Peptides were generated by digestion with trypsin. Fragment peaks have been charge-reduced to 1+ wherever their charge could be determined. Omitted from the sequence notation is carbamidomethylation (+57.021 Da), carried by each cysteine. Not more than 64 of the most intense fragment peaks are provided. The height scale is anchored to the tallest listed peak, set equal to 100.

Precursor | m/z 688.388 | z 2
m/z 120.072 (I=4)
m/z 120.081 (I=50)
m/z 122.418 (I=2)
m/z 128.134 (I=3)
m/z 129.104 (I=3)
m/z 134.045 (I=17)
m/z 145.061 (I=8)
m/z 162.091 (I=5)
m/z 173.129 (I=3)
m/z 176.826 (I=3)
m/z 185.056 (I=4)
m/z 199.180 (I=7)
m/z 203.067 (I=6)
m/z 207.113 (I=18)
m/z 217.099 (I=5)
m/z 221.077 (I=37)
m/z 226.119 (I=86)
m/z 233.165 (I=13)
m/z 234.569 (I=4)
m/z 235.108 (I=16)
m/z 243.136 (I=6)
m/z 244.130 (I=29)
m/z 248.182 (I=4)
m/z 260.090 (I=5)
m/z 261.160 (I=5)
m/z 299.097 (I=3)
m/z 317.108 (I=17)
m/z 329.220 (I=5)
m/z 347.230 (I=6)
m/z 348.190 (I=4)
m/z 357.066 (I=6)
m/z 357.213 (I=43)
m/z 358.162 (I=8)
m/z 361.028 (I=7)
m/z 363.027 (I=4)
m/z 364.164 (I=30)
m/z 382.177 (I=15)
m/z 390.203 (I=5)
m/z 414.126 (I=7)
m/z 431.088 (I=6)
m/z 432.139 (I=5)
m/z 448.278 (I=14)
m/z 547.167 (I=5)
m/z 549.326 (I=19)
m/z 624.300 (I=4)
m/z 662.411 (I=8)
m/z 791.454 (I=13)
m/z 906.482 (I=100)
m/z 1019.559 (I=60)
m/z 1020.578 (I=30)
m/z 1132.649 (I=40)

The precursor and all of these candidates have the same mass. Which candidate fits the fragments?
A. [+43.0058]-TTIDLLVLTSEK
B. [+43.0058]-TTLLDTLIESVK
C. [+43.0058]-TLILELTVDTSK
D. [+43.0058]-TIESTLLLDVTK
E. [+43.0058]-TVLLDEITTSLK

Option E, [+43.0058]-TVLLDEITTSLK. Matched b and y fragment ions: 1 for A, 1 for B, 1 for C, 2 for D and 11 for E.

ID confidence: 90%
Fragment annotation: y8 (906.482); b2-H2O (226.119); y9 (1019.559); b3 (357.213); y10 (1132.649); b2 (244.130); y5 (549.326); y4 (448.278); y7 (791.454); int LDE (358.162); b1 (145.061); y6 (662.411); int EI (243.136); y3 (347.230); a3 (329.220); y1-H2O (129.104)